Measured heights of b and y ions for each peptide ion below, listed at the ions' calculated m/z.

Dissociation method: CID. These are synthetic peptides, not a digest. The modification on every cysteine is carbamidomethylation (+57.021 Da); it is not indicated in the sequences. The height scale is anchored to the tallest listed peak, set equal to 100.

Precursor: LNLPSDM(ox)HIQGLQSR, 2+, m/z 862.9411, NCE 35
262.151:2 y2
341.218:2 b3
390.210:7 y3
469.762:1 y8^2
503.294:3 y4
543.280:4 y9^2
560.315:23 y5
600.793:3 y10^2
640.330:6 b6
644.309:3 y11^2
688.374:34 y6
692.836:100 y12^2
749.378:37 y13^2
787.365:3 b7
801.458:14 y7
806.399:3 y14^2
924.424:6 b8
938.517:12 y8
1037.508:13 b9
1085.552:17 y9
1165.567:11 b10
1200.579:3 y10
1222.589:1 b11
1287.611:4 y11
1335.673:6 b12
1384.664:17 y12
1463.731:3 b13

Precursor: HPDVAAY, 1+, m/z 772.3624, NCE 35
235.119:58 b2
253.118:1 y2
324.155:3 y3
350.146:6 b3
423.224:1 y4
449.214:27 b4
520.251:37 b5
538.251:10 y5
591.289:94 b6
635.304:100 y6

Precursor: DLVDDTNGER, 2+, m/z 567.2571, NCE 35
175.119:2 y1
229.118:34 b2
304.162:1 y2
328.187:25 b3
361.183:7 y3
443.214:9 b4
453.202:92 y8^2
475.226:7 y4
509.744:10 y9^2
558.241:55 b5
576.274:11 y5
659.288:4 b6
691.301:19 y6
773.331:3 b7
806.328:100 y7
905.396:49 y8
959.395:3 b9